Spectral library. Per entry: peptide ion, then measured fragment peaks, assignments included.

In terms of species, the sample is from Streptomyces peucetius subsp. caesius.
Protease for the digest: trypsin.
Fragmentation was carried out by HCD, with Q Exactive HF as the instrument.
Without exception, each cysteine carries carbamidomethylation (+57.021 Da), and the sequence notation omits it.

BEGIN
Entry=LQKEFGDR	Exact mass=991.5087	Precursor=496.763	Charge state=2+
mass	Rel. Int.	assignment
86.097	100	L/I immonium
129.103	95
751.372	75	y6
623.280	55	y5
131.118	54
175.119	53	y1
494.236	45	y4
84.081	39	K-17 immonium
240.134	29	int KE-18
431.214	29	y7-18^2
242.150	28	b2
70.066	21
225.124	20	b2-17
376.192	19	y6^2
347.167	18	y3
479.243	17
72.081	16
225.095	13
432.205	12
605.270	12	y5-18
133.043	12
136.076	12
367.678	11	y6-17^2
131.082	11
439.733	11
120.081	11	F immonium
84.045	11	E-18 immonium
169.097	10
147.113	9
208.097	8
565.348	8
835.422	8
173.092	8
158.092	8	y1-17
402.282	8
101.072	7	Q immonium
488.253	7	precursor-17^2
736.411	7
301.497	7
258.145	7	int KE
239.151	7
197.129	7
568.319	7
110.072	6
212.102	6
764.379	6
129.066	6
274.186	6
159.076	6
333.181	5
143.118	5
126.392	5
267.147	5
340.905	5
440.229	5
301.533	5
345.415	5
117.924	4
END
Match confidence: 99%

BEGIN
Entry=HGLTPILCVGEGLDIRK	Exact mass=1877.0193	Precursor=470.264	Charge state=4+
mass	Rel. Int.	assignment
514.299	100	y4-17
409.220	60	b4
391.209	58	b4-18
232.111	53
887.492	47	y8
272.172	47
385.256	44
416.298	42	y3
397.190	33
619.358	33	b6
175.119	32
701.428	30	y6
700.382	29
350.693	26
213.069	24
157.134	24
698.418	23
288.202	23
215.138	23
195.088	21	b2
986.574	20	y9
255.146	20
241.065	19
474.280	17
274.122	17
131.118	16
290.162	15	b3-18
308.172	15	b3
355.224	15
531.327	14	y4
337.213	13
452.311	12
496.287	12
603.324	12
627.381	12	y5-17
260.107	12
573.797	12	y10^2
133.043	11	C(cam) immonium
143.082	11
312.101	11
239.642	10
574.309	10
215.085	10
591.362	10	a6
425.185	10
258.106	9
573.339	9
226.144	9
243.134	8
365.194	8
210.149	8
224.213	8
185.164	8
987.560	8
187.072	8
286.140	8	int VGE
169.097	8
227.104	8
141.102	8
253.639	8	b5^2
493.789	7	y9^2
351.218	7	y6^2
284.105	7
199.107	7
END
Match confidence: 99%

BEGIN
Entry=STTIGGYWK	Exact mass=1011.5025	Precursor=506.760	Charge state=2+
mass	Rel. Int.	assignment
127.087	100
610.299	49	y5
86.097	48	L/I immonium
116.071	27
143.082	23
159.092	22	W immonium
187.145	22
272.125	21	b3-18
161.092	20	a2
658.390	20
673.366	19
858.508	19
129.103	19	y1-18
333.193	19	y2
224.103	18
771.476	17
189.087	16	b2
543.364	16
175.120	15
824.430	14	y7
214.119	14
254.114	14
171.077	14	b2-18
723.383	13	y6
84.082	13	K-17 immonium
242.114	13
242.149	12
147.113	11	y1
549.314	10
674.360	9
74.061	9	T immonium
197.092	8
662.399	8
84.045	8
197.129	7
98.061	7
130.087	7	y1-17
196.109	7
444.293	7
169.134	6
136.076	6	Y immonium
772.461	6
72.082	6
445.230	6
102.056	6
598.368	6
82.066	6
355.203	6
553.277	5	y4
425.202	5
278.113	5	int GGY
301.509	5
215.140	5
120.081	5
402.250	5
226.119	5
339.202	4
399.238	4
364.208	4
290.136	4	b3
246.155	4
470.280	4
99.092	3
315.181	3	y2-18
END
Match confidence: 99%